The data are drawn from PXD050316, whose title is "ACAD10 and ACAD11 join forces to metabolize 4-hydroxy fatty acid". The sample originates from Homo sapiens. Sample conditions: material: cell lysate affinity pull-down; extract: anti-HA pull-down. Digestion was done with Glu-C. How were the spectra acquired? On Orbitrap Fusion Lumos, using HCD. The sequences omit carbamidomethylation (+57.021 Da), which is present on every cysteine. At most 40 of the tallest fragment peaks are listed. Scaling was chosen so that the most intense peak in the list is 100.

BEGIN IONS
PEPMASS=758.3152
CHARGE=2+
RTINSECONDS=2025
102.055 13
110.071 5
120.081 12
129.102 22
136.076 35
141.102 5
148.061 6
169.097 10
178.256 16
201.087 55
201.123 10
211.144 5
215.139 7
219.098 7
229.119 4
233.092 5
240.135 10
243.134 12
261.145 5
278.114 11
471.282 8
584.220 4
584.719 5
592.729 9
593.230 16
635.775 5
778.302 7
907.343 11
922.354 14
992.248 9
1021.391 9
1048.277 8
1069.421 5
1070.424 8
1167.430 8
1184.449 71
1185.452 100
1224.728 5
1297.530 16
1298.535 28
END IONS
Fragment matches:
y2 +EA 219.098
b2 +YN 278.114
b7 922.354
b8 +F 1069.421
b9 +D 1184.449
b9++ 592.729
b10 +L 1297.530
y2-H2O 201.087
b9-NH3 1167.430
b9-NH3++ 584.220
internal DL-CO 201.123
internal LE-CO 215.139
internal DL 229.119
internal LE 243.134
imm(E) 102.055
imm(F) 120.081
imm(Y) 136.076
b9-NH3++ M+1 584.719
b9 M+1 1185.452
Possible sequences:
1. YNEERDDFDLEA - fairly high, 90%
Error: -0.2 ppm | Backbone bonds with an ion: 5 of 11 | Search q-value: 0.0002